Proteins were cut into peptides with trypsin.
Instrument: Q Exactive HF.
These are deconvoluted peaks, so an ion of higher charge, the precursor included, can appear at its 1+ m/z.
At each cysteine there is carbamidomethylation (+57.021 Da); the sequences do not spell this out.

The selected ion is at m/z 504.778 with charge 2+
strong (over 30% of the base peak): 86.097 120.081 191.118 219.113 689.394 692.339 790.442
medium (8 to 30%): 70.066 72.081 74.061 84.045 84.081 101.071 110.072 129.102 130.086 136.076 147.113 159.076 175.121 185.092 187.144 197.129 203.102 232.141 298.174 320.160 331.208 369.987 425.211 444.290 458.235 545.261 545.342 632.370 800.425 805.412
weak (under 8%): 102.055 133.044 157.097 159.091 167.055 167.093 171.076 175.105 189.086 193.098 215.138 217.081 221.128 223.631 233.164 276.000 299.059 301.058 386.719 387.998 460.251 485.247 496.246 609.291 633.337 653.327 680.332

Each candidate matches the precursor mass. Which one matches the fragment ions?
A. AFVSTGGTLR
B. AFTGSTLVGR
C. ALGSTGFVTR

AFTGSTLVGR, choice B. Match counts for b and y ions: 3 for A, 10 for B and 1 for C.

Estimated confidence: almost certain
Assigned peaks: 191.118 -> a2; 120.081 -> immonium F; 790.442 -> y8; 86.097 -> immonium L/I; 689.394 -> y7; 219.113 -> b2; 232.141 -> y2; 175.121 -> y1; 632.370 -> y6; 331.208 -> y3; 159.076 -> int. TG; 129.102 -> int. VG-CO; 545.342 -> y5; 444.290 -> y4; 74.061 -> immonium T; 197.129 -> int. TL-H2O; 72.081 -> immonium V; 320.160 -> b3; 187.144 -> int. TL-CO; 189.086 -> int. ST; 460.251 -> y9-H2O++; 157.097 -> int. VG; 215.138 -> int. TL; 386.719 -> y8-H2O++; 171.076 -> int. ST-H2O